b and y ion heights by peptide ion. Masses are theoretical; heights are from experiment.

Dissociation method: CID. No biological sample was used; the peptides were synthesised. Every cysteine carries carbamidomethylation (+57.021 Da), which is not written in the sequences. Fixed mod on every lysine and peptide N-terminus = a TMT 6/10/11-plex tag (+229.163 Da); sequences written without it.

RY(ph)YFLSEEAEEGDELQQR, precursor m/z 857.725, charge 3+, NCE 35
272.664 0.020 [y4 2+];
303.178 0.040 [y2];
315.154 0.050 [b2 2+];
386.271 0.030 [b1];
396.686 0.030 [b3 2+];
423.209 0.010 [y7 2+];
431.236 0.110 [y3];
470.220 0.100 [b4 2+];
487.731 0.080 [y8 2+];
526.762 0.160 [b5 2+];
544.320 0.160 [y4];
552.252 0.040 [y9 2+];
570.278 0.450 [b6 2+];
587.770 0.150 [y10 2+];
629.301 0.090 [b2];
634.799 0.270 [b7 2+];
652.292 0.120 [y11 2+];
673.363 0.290 [y5];
699.321 0.850 [b8 2+];
716.813 0.140 [y12 2+];
734.839 0.410 [b9 2+];
760.329 0.090 [y13 2+];
788.390 0.410 [y6];
792.364 0.290 [b3];
799.360 0.630 [b10 2+];
816.871 0.430 [y14 2+];
845.411 1.000 [y7];
863.882 0.100 [b11 2+];
890.405 0.050 [y15 2+];
892.393 0.220 [b12 2+];
939.433 0.170 [b4];
949.906 0.430 [b13 2+];
971.937 0.090 [y16 2+];
974.454 0.390 [y8];
1014.427 0.330 [b14 2+];
1052.517 0.210 [b5];
1070.969 0.440 [b15 2+];
1093.452 0.040 [y17 2+];
1103.496 0.320 [y9];
1134.999 0.180 [b16 2+];
1139.549 0.080 [b6];
1174.533 0.320 [y10];
1199.028 0.270 [b17 2+];
1268.591 0.100 [b7];
1303.576 0.050 [y11];
1397.634 0.090 [b8];
1432.619 0.020 [y12];
1468.671 0.040 [b9];
1519.651 0.020 [y13];
1597.714 0.020 [b10];
1632.735 0.010 [y14]

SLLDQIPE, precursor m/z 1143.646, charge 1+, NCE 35
430.286 0.058 [b2];
543.370 0.087 [b3];
658.397 0.580 [b4];
786.456 0.681 [b5];
899.540 1.000 [b6];
996.593 0.014 [b7]

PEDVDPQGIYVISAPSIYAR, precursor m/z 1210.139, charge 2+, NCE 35
456.266 0.040 [b2];
571.292 0.280 [b3];
670.361 0.070 [b4];
706.388 0.080 [y6];
777.425 0.030 [y7];
785.388 0.870 [b5];
864.457 0.100 [y8];
977.541 0.070 [y9];
1010.499 0.030 [b7];
1067.521 0.040 [b8];
1076.610 0.050 [y10];
1180.605 0.050 [b9];
1239.673 0.100 [y11];
1343.668 0.040 [b10];
1352.757 0.020 [y12];
1409.779 0.060 [y13];
1442.736 0.060 [b11];
1537.837 0.010 [y14];
1555.821 0.050 [b12];
1634.890 1.000 [y15];
1642.853 0.020 [b13];
1713.890 0.020 [b14];
1749.917 0.050 [y16];
1848.985 0.080 [y17];
1964.012 0.020 [y18]

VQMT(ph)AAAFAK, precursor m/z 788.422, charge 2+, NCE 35
329.239 0.160 [b1];
376.276 0.510 [y1];
404.250 0.010 [y6 2+];
447.313 0.210 [y2];
457.297 0.180 [b2];
560.277 0.160 [y8 2+];
588.338 0.130 [b3];
594.381 0.310 [y3];
624.306 0.040 [y9 2+];
665.418 0.380 [y4];
736.456 0.340 [y5];
769.352 0.280 [b4];
807.493 1.000 [y6];
840.389 0.070 [b5];
911.426 0.200 [b6];
982.463 0.140 [b7];
988.507 0.060 [y7];
1119.547 0.050 [y8];
1129.531 0.070 [b8];
1200.569 0.200 [b9]

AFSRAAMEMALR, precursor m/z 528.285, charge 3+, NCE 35
175.119 0.100 [y1];
288.203 0.110 [y2];
301.207 0.040 [b1];
346.208 0.130 [b4 2+];
359.240 0.050 [y3];
375.685 0.010 [y6 2+];
381.727 0.020 [b5 2+];
417.245 0.110 [b6 2+];
446.723 0.020 [y8 2+];
448.276 0.060 [b2];
482.765 0.040 [b7 2+];
490.281 0.210 [y4];
535.308 0.050 [b3];
547.287 0.310 [b8 2+];
568.289 0.020 [y10 2+];
612.807 0.340 [b9 2+];
619.323 0.150 [y5];
641.823 0.080 [y11 2+];
648.326 1.000 [b10 2+];
691.409 0.090 [b4];
704.868 0.430 [b11 2+];
750.364 0.120 [y6];
821.401 0.070 [y7];
892.438 0.090 [y8];
1295.644 0.020 [b10]

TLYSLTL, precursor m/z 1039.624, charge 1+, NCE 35
331.218 0.050 [b1];
444.302 0.180 [b2];
607.365 0.300 [b3];
694.397 0.510 [b4];
709.413 0.010 [y6];
807.481 0.690 [b5];
908.529 1.000 [b6]

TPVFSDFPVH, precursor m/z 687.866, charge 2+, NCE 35
255.145 0.010 [y2];
331.218 0.080 [b1];
352.198 0.180 [y3];
499.266 1.000 [y4];
522.761 0.020 [y9 2+];
527.339 0.060 [b3];
614.293 0.080 [y5];
674.407 0.040 [b4];
701.325 0.010 [y6];
761.440 0.030 [b5];
848.394 0.020 [y7];
876.466 0.800 [b6];
1023.535 0.510 [b7];
1044.515 0.120 [y9];
1120.588 0.030 [b8];
1219.656 0.490 [b9]

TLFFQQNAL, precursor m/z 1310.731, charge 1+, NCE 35
444.302 0.120 [b2];
573.299 0.020 [y5];
591.370 0.320 [b3];
720.367 0.020 [y6];
738.439 0.320 [b4];
866.497 0.490 [b5];
867.436 0.040 [y7];
980.520 0.010 [y8];
994.556 0.470 [b6];
1108.599 0.680 [b7];
1179.636 1.000 [b8]

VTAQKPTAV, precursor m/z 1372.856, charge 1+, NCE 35
501.323 0.020 [b3];
629.382 0.080 [b4];
744.482 0.080 [y5];
872.540 0.040 [y6];
943.577 0.060 [y7];
986.640 1.000 [b5];
1044.625 0.180 [y8];
1083.693 0.020 [b6];
1184.740 0.100 [b7];
1255.777 0.270 [b8]

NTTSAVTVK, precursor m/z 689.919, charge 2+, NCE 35
344.213 0.216 [b1];
376.276 0.838 [y1];
417.268 0.108 [y6 2+];
445.261 0.216 [b2];
467.792 0.054 [y7 2+];
475.344 0.324 [y2];
518.316 0.162 [y8 2+];
546.308 0.243 [b3];
576.392 0.595 [y3];
633.341 0.459 [b4];
675.460 1.000 [y4];
704.378 0.270 [b5];
746.497 0.189 [y5];
803.446 0.406 [b6];
833.529 0.297 [y6];
904.494 0.216 [b7];
934.577 0.270 [y7];
1003.562 0.216 [b8];
1035.625 0.243 [y8]

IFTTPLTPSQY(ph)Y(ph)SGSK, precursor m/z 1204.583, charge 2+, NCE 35
343.254 0.070 [b1];
376.276 0.060 [y1];
463.308 0.020 [y2];
490.323 0.190 [b2];
520.329 0.050 [y3];
591.370 0.240 [b3];
607.361 0.040 [y4];
654.759 0.010 [y8 2+];
692.418 0.820 [b4];
703.286 0.020 [y9 2+];
753.809 0.020 [y10 2+];
789.471 0.030 [b5];
850.391 0.080 [y5];
858.878 0.040 [y12 2+];
902.555 0.440 [b6];
959.926 0.210 [y14 2+];
1003.603 0.980 [b7];
1033.460 0.030 [y15 2+];
1093.421 0.080 [y6];
1100.655 0.050 [b8];
1187.687 0.180 [b9];
1221.479 0.020 [y7];
1308.511 0.300 [y8];
1315.746 0.030 [b10];
1405.564 1.000 [y9];
1506.612 0.250 [y10];
1558.776 0.040 [b11];
1619.696 0.160 [y11];
1716.748 0.640 [y12];
1801.805 0.020 [b12];
1817.796 0.080 [y13];
1888.837 0.020 [b13];
1918.844 0.070 [y14]

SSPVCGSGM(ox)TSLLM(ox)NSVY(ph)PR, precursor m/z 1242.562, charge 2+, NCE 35
404.234 0.120 [b2];
515.201 0.180 [y3];
600.355 0.250 [b4];
614.270 0.100 [y4];
701.302 0.180 [y5];
760.386 0.110 [b5];
762.335 0.020 [y12 2+];
790.846 0.020 [y13 2+];
815.345 0.230 [y6];
817.408 0.080 [b6];
834.362 0.040 [y14 2+];
862.873 0.040 [y15 2+];
904.440 0.240 [b7];
942.888 0.120 [y16 2+];
961.461 0.110 [b8];
962.380 0.290 [y7];
992.422 0.060 [y17 2+];
1040.949 0.120 [y18 2+];
1075.464 0.330 [y8];
1084.465 0.030 [y19 2+];
1108.496 0.140 [b9];
1188.548 0.660 [y9];
1209.544 1.000 [b10];
1275.580 0.120 [y10];
1296.576 0.090 [b11];
1376.628 0.120 [y11];
1409.660 0.320 [b12];
1522.744 0.250 [b13];
1523.663 0.130 [y12];
1580.685 0.090 [y13];
1667.717 0.070 [y14];
1669.780 0.100 [b14];
1724.738 0.070 [y15];
1783.823 0.100 [b15];
1870.855 0.060 [b16];
1884.769 0.030 [y16];
1969.923 0.080 [b17];
1983.837 0.030 [y17]